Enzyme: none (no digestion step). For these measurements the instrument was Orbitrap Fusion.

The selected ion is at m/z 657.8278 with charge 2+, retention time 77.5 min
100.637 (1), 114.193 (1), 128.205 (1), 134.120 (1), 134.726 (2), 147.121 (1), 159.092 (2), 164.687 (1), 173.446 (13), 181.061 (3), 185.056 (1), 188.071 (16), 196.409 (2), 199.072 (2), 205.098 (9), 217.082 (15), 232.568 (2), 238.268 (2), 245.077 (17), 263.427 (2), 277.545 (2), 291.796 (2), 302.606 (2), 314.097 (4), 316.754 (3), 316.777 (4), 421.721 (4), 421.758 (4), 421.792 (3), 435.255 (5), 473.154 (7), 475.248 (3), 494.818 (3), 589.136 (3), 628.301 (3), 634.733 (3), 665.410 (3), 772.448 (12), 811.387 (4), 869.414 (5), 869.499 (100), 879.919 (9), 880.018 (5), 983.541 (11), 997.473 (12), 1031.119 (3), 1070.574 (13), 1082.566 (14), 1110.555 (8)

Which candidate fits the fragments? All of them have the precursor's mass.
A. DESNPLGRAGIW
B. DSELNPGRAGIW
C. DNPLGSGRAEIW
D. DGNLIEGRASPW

Choose A, DESNPLGRAGIW. How many b and y ions match? 10 for A, 5 for B, 3 for C and 2 for D.

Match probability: 99%
Interpreted peaks: [(159.092, "imm(W)"), (205.098, "y1"), (217.082, "a2"), (245.077, "b2"), (314.097, "b3-H2O"), (435.255, "y8²⁺"), (772.448, "y7"), (869.414, "b8"), (869.499, "y8"), (983.541, "y9"), (997.473, "b10"), (1070.574, "y10"), (1082.566, "a11"), (1110.555, "b11")]